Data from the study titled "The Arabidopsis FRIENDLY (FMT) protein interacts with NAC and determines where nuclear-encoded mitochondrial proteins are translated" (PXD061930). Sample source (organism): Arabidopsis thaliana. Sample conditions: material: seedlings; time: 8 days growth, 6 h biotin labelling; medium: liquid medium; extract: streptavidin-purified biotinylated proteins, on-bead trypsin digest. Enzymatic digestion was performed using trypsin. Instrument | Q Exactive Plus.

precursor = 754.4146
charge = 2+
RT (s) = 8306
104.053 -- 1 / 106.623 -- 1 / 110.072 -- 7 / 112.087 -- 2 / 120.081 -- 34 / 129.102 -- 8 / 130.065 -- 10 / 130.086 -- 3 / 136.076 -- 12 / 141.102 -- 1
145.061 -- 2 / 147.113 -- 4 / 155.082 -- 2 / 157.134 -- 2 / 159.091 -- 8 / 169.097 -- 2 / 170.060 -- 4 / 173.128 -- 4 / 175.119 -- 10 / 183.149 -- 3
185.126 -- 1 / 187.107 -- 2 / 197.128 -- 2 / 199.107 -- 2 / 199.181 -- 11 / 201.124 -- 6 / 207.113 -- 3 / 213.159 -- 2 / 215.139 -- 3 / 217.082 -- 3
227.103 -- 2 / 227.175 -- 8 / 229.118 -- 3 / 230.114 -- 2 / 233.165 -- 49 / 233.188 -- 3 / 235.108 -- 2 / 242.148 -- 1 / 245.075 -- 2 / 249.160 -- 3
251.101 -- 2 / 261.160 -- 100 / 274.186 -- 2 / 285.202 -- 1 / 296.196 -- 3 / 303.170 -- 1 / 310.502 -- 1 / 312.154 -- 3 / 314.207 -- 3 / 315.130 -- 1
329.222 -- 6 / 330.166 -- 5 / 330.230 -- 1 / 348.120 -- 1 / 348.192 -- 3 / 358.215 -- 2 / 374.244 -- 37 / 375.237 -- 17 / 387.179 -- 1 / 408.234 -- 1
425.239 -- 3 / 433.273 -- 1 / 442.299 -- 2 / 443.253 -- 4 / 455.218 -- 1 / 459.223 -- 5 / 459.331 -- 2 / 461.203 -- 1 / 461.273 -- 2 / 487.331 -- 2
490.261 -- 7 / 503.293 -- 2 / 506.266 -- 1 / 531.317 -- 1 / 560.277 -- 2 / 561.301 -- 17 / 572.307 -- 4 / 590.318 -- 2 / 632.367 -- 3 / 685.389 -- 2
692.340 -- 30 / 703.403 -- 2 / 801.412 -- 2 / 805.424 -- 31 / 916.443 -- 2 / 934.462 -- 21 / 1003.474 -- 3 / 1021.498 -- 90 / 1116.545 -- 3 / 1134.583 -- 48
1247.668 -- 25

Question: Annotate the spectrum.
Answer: 104.053 [M immonium], 112.087 [R-17 immonium], 120.081 [F immonium], 173.128 [int(LS-28)], 175.119 [y1], 199.181 [int(LL-28)], 201.124 [int(LS)], 217.082 [int(SE)], 227.175 [int(LL)], 233.165 [a2], 261.160 [b2], 274.186 [y2], 296.196 [int(LLS-18)], 312.154 [int(LSE-18)], 314.207 [int(LLS)], 330.166 [int(LSE)], 374.244 [b3], 375.237 [y3], 443.253 [int(LLSE)], 459.223 [y8-17^2+], 459.331 [a4], 461.203 [int(SEIM)], 461.273 [int(FLLS)], 487.331 [b4], 490.261 [y4], 561.301 [y5], 685.389 [b6-18], 692.340 [y6], 703.403 [b6], 805.424 [y7], 934.462 [y8], 1021.498 [y9], 1134.583 [y10], 1247.668 [y11]

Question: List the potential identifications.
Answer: LFLLSEIMADTVR (0.99)

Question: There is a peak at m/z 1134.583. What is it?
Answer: m/z 1134.583 is due to y10, that is, the last 10 residues (LSEIMADTVR), charge 1+.

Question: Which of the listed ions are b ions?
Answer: b2, b3, b4 and b6.